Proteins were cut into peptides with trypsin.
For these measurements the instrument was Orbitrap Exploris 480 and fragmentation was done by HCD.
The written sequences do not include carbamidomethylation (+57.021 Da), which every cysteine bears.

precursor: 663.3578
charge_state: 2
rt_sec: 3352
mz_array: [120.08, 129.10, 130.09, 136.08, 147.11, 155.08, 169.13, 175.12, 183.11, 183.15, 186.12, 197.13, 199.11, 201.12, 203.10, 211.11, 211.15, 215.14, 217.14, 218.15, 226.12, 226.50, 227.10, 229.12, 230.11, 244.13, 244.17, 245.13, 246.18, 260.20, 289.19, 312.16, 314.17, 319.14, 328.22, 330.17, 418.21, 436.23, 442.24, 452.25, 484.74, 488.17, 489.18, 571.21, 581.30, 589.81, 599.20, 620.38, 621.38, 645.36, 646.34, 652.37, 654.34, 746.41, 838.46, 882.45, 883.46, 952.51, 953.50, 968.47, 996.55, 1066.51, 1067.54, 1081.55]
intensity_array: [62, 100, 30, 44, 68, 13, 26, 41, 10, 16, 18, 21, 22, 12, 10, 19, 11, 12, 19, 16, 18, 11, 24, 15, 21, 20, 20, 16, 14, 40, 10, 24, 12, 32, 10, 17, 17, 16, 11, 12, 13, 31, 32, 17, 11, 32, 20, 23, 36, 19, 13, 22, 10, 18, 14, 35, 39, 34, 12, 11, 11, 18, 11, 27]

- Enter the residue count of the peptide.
  Residues: 12.

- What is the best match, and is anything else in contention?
  [Acetyl]-SVTLHTNVGDLK
Assignment confidence: 99%

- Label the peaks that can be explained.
  129.10: y1-H2O | 130.09: y1-NH3 | 147.11: y1 | 201.12: a2 | 211.11: b2-H2O | 229.12: b2 | 260.20: y2 | 312.16: b3-H2O | 314.17: y6-H2O^2 | 330.17: b3 | 442.24: y8^2 | 581.30: b11-H2O^2 | 645.36: y6 | 654.34: precursor-H2O^2 | 746.41: y7 | 883.46: y8 | 996.55: y9 | 1066.51: b10
Looks chimeric with: FPENSVSLYAAK (2+), giving 218.15: y2 | 245.13: b2 | 289.19: y3 | 452.25: y4 | 652.37: y6 | 838.46: y8 | 952.51: y9 | 1081.55: y10